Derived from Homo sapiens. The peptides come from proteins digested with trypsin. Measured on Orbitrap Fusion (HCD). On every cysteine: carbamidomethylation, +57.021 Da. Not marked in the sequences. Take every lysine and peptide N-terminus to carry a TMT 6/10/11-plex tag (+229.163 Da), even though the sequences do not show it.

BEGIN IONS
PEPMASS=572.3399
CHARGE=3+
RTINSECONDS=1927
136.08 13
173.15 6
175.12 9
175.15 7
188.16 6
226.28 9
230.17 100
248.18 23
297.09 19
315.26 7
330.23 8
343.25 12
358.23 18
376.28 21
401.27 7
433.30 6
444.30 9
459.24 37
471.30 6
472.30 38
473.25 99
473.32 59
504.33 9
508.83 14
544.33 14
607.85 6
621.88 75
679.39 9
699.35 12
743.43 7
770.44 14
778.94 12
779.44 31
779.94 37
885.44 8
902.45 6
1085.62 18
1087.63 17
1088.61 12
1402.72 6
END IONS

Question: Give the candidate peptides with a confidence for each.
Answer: QDPEWKPK
Confidence: firm, 99%

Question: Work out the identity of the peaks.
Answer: 376.28 y1, 473.32 y2, 508.83 y4(2+), 621.88 y6(2+), 679.39 y7(2+), 358.23 b1, 473.25 b2, 699.35 b4, 885.44 b5, 330.23 a1, 770.44 int. PEWK, 230.17 tag ion